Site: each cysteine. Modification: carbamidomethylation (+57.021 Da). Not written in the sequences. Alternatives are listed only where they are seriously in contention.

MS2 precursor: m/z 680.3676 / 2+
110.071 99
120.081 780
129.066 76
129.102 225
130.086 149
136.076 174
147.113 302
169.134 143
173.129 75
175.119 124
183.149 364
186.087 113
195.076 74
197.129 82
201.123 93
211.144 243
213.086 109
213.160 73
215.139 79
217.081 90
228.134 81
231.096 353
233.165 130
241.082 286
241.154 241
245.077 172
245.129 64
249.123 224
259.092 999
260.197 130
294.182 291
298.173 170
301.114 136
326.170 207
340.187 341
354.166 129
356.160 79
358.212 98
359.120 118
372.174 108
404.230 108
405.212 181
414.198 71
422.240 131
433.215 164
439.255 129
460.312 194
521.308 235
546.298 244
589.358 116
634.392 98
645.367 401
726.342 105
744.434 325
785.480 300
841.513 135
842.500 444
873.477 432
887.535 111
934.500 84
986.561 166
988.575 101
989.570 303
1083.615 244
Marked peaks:
175.119 y1
433.215 y4
546.298 y5
645.367 y6
744.434 y7
873.477 y8
986.561 y9
1083.615 y10
356.160 b3-H2O
249.123 a2
340.187 int PLE
358.212 int FPL
439.255 int PLEV
120.081 immonium F
Peptide call: EFPLEVVLSNGR (high, 99%)
PTMs: none
Formula: C61H98N16O19
Monoisotopic mass: 1358.7194 Da
Mass error: +0.9 ppm
Intensity explained: 30%
Bonds covered: 8 of 11
Order not shown by the fragments: E1-F2, S9-G11

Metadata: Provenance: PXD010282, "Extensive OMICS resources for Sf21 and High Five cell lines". Organisms in this study: Spodoptera frugiperda and Trichoplusia ni. Recorded for this sample: strain: Sf21; material: cells; extract: tryptic peptides, high pH reversed-phase prefractionated; method: MaxQuant Andromeda peak list, HCD FTMS. Digestion enzyme: trypsin. Multiply charged fragments may be listed at their singly charged m/z, since the data were charge-deconvoluted.